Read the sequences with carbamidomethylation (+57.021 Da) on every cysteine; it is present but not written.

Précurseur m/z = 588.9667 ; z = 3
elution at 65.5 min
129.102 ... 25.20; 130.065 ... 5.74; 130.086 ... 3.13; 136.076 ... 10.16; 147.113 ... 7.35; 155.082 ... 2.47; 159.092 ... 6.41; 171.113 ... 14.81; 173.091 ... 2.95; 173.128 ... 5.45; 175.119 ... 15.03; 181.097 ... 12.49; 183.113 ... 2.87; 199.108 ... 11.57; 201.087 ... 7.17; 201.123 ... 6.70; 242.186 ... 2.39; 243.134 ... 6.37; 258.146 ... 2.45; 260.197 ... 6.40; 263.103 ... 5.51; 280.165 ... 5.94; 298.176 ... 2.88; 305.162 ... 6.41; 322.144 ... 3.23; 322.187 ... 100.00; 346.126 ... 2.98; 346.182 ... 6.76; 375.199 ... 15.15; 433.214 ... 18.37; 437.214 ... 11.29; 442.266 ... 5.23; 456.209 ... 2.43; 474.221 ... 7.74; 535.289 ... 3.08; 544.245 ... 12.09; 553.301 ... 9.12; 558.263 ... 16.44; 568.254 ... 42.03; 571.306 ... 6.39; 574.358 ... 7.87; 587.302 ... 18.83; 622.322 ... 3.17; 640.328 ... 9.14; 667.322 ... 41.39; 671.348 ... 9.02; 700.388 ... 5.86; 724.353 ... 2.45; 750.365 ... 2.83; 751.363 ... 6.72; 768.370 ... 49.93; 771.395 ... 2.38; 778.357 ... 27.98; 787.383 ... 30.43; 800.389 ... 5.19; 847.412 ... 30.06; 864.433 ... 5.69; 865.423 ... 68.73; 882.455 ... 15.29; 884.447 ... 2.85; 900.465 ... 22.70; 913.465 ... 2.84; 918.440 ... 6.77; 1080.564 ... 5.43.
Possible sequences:
#1 EALKESQ(+0.98)LPTVMDFR: 0.99
Modified residues: deamidation on Q7
Molecular formula: C77H125N19O26S
Monoisotopic mass: 1763.8764 Da
Precursor error: +1.1 ppm
Matched intensity: 73%
Species: Homo sapiens
Residues the ladder does not order: E1-A2, L3-K4, S6-Q7
Identified fragments:
129.102 ... 25.20 ?; 130.065 ... 5.74 ?; 130.086 ... 3.13 ?; 136.076 ... 10.16 ?; 147.113 ... 7.35 ?; 155.082 ... 2.47 ?; 159.092 ... 6.41 ?; 171.113 ... 14.81 PT-CO internal; 173.091 ... 2.95 a(2); 173.128 ... 5.45 TV-CO internal; 175.119 ... 15.03 y(1); 181.097 ... 12.49 PT-H2O internal; 183.113 ... 2.87 TV-H2O internal; 199.108 ... 11.57 PT internal; 201.087 ... 7.17 b(2); 201.123 ... 6.70 TV internal; 242.186 ... 2.39 LK internal; 243.134 ... 6.37 Q(+0.98)L internal; 258.146 ... 2.45 KE internal; 260.197 ... 6.40 ?; 263.103 ... 5.51 DF internal; 280.165 ... 5.94 PTV-H2O internal; 298.176 ... 2.88 PTV internal; 305.162 ... 6.41 y(2)-NH3; 322.144 ... 3.23 ?; 322.187 ... 100.00 y(2); 346.126 ... 2.98 ESQ(+0.98) internal; 346.182 ... 6.76 ?; 375.199 ... 15.15 ?; 433.214 ... 18.37 y(7)²⁺; 437.214 ... 11.29 y(3); 442.266 ... 5.23 b(4); 456.209 ... 2.43 ?; 474.221 ... 7.74 KESQ(+0.98) internal; 535.289 ... 3.08 ?; 544.245 ... 12.09 PTVMD internal; 553.301 ... 9.12 b(5)-H2O; 558.263 ... 16.44 ?; 568.254 ... 42.03 y(4); 571.306 ... 6.39 b(5); 574.358 ... 7.87 ?; 587.302 ... 18.83 ?; 622.322 ... 3.17 ?; 640.328 ... 9.14 b(6)-H2O; 667.322 ... 41.39 y(5); 671.348 ... 9.02 ?; 700.388 ... 5.86 ?; 724.353 ... 2.45 ?; 750.365 ... 2.83 y(6)-H2O; 751.363 ... 6.72 ?; 768.370 ... 49.93 y(6); 771.395 ... 2.38 ?; 778.357 ... 27.98 ?; 787.383 ... 30.43 b(7); 800.389 ... 5.19 ?; 847.412 ... 30.06 y(7)-H2O; 864.433 ... 5.69 ?; 865.423 ... 68.73 y(7); 882.455 ... 15.29 b(8)-H2O; 884.447 ... 2.85 ?; 900.465 ... 22.70 b(8); 913.465 ... 2.84 ?; 918.440 ... 6.77 ?; 1080.564 ... 5.43 b(10)-H2O.

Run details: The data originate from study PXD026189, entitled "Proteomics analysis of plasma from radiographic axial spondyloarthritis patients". Derived from Homo sapiens. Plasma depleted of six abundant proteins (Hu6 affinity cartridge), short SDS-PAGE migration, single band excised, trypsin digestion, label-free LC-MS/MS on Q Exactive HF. Recorded for this sample: material: depleted plasma; treatment: adalimumab; clinical group: axial spondyloarthritis, non-responder. Digestion of the proteins employed trypsin. Mass spectrometer used: Q Exactive HF.